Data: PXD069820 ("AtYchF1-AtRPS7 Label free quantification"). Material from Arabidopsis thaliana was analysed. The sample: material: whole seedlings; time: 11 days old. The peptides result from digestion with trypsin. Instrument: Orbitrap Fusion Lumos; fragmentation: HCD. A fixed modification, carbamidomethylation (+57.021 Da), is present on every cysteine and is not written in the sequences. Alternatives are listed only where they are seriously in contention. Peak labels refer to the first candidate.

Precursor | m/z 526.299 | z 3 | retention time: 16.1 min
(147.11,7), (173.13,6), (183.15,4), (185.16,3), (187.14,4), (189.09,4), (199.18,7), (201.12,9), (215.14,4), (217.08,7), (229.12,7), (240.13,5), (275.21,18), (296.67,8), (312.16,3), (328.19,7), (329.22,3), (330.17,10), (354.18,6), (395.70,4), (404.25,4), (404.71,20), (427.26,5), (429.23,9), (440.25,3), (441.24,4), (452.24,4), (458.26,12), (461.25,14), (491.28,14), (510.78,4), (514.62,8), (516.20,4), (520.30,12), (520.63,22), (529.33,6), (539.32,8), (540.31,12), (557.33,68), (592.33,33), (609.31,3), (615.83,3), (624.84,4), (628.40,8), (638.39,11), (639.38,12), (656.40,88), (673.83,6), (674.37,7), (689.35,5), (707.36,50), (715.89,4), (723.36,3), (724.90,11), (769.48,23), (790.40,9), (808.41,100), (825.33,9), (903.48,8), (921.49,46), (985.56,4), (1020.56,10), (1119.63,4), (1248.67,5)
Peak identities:
- 147.11: y_1
- 173.13: int(TV-CO)
- 187.14: int(LT-CO)
- 189.09: int(TS)
- 201.12: int(TV)
- 215.14: int(LT)
- 217.08: int(TD)
- 229.12: int(VE)
- 275.21: y_2
- 296.67: y_5²⁺
- 312.16: int(TVE-H2O)
- 328.19: int(VEV)
- 329.22: b_3
- 330.17: int(TVE)
- 354.18: y_6²⁺
- 395.70: y_7-H2O²⁺
- 404.25: y_3
- 404.71: y_7²⁺
- 427.26: b_8-NH3²⁺
- 429.23: int(TVEV)
- 440.25: b_4-H2O
- 441.24: b_4-NH3
- 452.24: y_8-H2O²⁺
- 458.26: b_4
- 461.25: y_8²⁺
- 491.28: y_4
- 510.78: y_9²⁺
- 520.30: precursor-H2O³⁺
- 520.63: precursor-NH3³⁺
- 529.33: a_5
- 539.32: b_5-H2O
- 540.31: b_5-NH3
- 557.33: b_5
- 592.33: y_5
- 615.83: y_11-H2O²⁺
- 624.84: y_11²⁺
- 628.40: a_6
- 638.39: b_6-H2O
- 639.38: b_6-NH3
- 656.40: b_6
- 674.37: y_12²⁺
- 689.35: y_6-H2O
- 707.36: y_6
- 715.89: b_13²⁺
- 724.90: y_13²⁺
- 769.48: b_7
- 790.40: y_7-H2O
- 808.41: y_7
- 903.48: y_8-H2O
- 921.49: y_8
- 985.56: b_9
- 1020.56: y_9
- 1119.63: y_10
- 1248.67: y_11
Proposed peptides:
1. KTVEVVLTDTSEKK, 0.99
PTMs: none
Chemical formula: C68H121N17O25
Theoretical neutral mass: 1575.8720 Da
Explained intensity: 94%
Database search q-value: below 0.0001
Measured neutral mass: 1575.875 Da
Order taken from the database: none